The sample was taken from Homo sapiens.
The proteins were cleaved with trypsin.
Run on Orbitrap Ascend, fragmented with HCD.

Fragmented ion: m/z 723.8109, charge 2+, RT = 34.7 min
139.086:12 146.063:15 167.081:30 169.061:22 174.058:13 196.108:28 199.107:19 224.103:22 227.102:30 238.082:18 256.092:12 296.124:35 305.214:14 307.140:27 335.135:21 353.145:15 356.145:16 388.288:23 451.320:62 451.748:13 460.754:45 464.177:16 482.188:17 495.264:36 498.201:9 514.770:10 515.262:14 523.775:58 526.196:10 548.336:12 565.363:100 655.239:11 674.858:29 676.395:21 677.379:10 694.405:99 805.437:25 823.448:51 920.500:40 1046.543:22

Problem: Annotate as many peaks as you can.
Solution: 451.320 (y1 +K[+304.2071]), 565.363 (y2 +N), 694.405 (y3 +E), 823.448 (y4 +E), 920.500 (y5 +P), 460.754 (y5++), 174.058 (b1 +[+42.0106]-M), 548.336 (y2-NH3), 676.395 (y3-H2O), 677.379 (y3-NH3), 805.437 (y4-H2O), 451.748 (y5-H2O++), 495.264 (y6-H3PO4++), 1046.543 (y7-H3PO4), 523.775 (y7-H3PO4++), 526.196 (b5-H3PO4), 655.239 (b6-H3PO4), 146.063 (a1), 199.107 (int(PE-CO)), 227.102 (int(PE)), 356.145 (int(PEE)), 305.214 (intact tag)

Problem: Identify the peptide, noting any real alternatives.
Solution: {"[+42.0106]-MEGS[+79.9663]PEENK[+304.2071]": "99%"}

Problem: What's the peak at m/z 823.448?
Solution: It is y4 at m/z 823.448: the last 4 residues (EENK), charge 1+.